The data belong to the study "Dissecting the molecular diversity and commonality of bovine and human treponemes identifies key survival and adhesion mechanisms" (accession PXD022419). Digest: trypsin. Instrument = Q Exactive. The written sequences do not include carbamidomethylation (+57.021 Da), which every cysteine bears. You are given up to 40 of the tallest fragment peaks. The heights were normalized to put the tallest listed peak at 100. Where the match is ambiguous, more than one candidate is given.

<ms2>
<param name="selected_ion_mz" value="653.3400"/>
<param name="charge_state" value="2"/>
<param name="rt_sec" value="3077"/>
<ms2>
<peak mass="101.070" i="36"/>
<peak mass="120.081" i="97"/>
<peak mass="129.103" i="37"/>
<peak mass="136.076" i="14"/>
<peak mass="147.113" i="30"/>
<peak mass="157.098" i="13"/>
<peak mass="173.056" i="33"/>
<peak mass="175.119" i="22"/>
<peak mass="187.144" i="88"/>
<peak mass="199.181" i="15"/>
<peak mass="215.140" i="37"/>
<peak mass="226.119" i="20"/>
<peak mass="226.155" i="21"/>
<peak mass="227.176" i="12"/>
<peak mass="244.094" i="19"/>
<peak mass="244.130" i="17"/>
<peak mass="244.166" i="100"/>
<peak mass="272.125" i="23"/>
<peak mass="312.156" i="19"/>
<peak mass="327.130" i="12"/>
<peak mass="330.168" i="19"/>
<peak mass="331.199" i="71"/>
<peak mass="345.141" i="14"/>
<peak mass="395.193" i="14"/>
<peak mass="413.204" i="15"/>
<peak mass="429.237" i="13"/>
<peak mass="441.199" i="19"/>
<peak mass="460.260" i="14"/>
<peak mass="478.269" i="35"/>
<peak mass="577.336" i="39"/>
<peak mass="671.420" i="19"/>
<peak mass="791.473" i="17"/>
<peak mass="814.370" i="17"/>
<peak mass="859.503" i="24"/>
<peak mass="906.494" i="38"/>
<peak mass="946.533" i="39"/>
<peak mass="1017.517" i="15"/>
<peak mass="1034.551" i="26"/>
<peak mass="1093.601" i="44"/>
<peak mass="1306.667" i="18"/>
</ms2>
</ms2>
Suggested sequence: DGVQDTIVFSPK (99%)
Formula: C58H92N14O20 | Monoisotopic mass: 1304.6612 Da | Error: +3.2 ppm | Matched intensity: 75% | Cleavages seen: 9 of 11 | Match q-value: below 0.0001 | Precursor neutral mass: 1304.665 Da | Residues the ladder does not order: D1-G2, T6-I7
Fragment ions: y(1) at 147.113 | y(2) at 244.166 | y(3) at 331.199 | y(4) at 478.269 | y(5) at 577.336 | y(7) at 791.473 | y(8) at 906.494 | y(9) at 1034.551 | b(2) at 173.056 | b(3) at 272.125 | y(1)-H2O at 129.103 | y(2)-H2O at 226.155 | y(4)-H2O at 460.260 | y(9)-NH3 at 1017.517 | a(3) at 244.130 | GV internal at 157.098 | TI-CO internal at 187.144 | TI internal at 215.140 | QD internal at 244.094 | DTI-H2O internal at 312.156 | QDT-H2O internal at 327.130 | DTI internal at 330.168 | QDT internal at 345.141 | DTIV internal at 429.237 | immonium Q at 101.070 | immonium F at 120.081